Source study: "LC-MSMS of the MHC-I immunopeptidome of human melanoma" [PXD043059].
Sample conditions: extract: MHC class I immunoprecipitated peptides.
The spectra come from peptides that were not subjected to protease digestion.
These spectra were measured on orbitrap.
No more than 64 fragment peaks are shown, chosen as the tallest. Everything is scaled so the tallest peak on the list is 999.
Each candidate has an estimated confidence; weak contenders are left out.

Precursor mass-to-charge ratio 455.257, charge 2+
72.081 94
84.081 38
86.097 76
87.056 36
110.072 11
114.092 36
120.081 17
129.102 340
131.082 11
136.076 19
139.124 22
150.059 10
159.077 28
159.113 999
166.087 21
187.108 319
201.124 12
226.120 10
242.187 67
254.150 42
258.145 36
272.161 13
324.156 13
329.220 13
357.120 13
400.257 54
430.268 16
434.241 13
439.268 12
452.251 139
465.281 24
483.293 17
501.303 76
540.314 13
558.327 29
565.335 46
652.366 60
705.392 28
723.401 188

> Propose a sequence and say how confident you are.
SVASIKTGF (prob. 99%)

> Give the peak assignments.
a2+ = 159.113, b2+ = 187.108, y7+ = 723.401, y4+ = 452.251, imm V = 72.081, imm L/I = 86.097, internal IK = 242.187, y6+ = 652.366, internal ASIK = 400.257, y5+ = 565.335, internal ASI-H2O = 254.150, imm K-NH3 = 84.081, b3+ = 258.145, y7-H2O+ = 705.392, internal AS = 159.077, y1+ = 166.087, imm F = 120.081, internal SIKT = 430.268, y4-H2O+ = 434.241, internal SIK = 329.220, y3+ = 324.156, internal ASI = 272.161, internal SI = 201.124, internal AS-CO = 131.082